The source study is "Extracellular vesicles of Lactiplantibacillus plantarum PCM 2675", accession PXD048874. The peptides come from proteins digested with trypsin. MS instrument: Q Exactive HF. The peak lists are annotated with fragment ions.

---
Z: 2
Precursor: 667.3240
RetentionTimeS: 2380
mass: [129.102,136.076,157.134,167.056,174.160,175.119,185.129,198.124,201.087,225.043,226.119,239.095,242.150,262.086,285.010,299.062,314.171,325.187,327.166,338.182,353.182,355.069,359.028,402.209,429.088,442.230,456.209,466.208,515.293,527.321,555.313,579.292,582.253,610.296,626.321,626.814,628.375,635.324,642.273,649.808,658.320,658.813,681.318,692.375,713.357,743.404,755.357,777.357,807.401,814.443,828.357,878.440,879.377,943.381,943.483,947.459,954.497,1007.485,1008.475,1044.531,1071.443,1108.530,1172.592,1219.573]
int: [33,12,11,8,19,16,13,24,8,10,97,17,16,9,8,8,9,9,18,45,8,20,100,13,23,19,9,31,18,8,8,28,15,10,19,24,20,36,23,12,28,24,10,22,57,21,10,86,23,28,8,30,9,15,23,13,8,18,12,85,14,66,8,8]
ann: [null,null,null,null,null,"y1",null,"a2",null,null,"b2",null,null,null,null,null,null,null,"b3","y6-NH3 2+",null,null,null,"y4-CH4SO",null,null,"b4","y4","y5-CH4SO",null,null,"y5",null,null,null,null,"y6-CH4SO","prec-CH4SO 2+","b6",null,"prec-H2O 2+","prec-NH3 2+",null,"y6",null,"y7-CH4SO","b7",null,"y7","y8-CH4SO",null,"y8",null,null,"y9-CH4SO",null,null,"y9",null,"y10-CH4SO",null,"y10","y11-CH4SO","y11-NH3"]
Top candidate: PQTEADIIGSM(+15.99)R
Match probability: 99%
Modifications: oxidation on M11; Theoretical neutral mass: 1332.6344 Da; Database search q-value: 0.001; Precursor neutral mass: 1332.633 Da; Specificity: one end was not made by the enzyme